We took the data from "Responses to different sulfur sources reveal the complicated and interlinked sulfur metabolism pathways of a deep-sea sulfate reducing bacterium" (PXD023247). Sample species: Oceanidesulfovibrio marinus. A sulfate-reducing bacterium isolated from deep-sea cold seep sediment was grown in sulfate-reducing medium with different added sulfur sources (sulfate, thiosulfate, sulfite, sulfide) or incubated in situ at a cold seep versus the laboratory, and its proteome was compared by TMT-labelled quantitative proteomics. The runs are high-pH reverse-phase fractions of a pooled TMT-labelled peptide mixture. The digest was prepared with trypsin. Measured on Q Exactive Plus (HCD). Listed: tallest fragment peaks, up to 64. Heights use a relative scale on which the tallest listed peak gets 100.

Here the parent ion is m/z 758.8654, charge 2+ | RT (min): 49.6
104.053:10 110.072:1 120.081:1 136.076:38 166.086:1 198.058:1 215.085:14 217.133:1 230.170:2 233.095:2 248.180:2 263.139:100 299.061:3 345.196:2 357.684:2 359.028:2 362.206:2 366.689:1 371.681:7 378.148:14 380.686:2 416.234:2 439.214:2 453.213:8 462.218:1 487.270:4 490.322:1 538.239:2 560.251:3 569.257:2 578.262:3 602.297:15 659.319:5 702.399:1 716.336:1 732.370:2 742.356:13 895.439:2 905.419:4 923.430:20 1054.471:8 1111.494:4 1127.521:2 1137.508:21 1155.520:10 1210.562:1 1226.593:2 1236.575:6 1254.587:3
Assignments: y1 = 166.086, y2 = 263.139, y3 = 362.206, b1 = 345.196, b2 = 416.234, b3 = 487.270, b4 = 602.297, b5 = 659.319, b7 = 923.430, b8 = 1054.471, b9 = 1155.520, b10 = 1254.587, b6-H2O = 742.356, b7-H2O = 905.419, b9-H2O = 1137.508, b10-H2O = 1236.575, a7 = 895.439, a9 = 1127.521, a10 = 1226.593, int. MT-H2O = 215.085, int. MT = 233.095, imm. M = 104.053, imm. F = 120.081, imm. Y = 136.076, tag ion = 230.170
Putative IDs:
1. (+229.16)-DAADGTYMTVPF - confident, 99%
Modified residues: a TMT 6/10/11-plex tag on the N-terminus
Elemental formula: C65[13C]4H102N13[15N]O22S
Calculated monoisotopic mass: 1515.7118 Da
Bond coverage: 10 of 11
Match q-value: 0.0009
Measured neutral mass: 1515.716 Da
Specificity: one end was not made by the enzyme
Stretches of unproven order: T6-Y7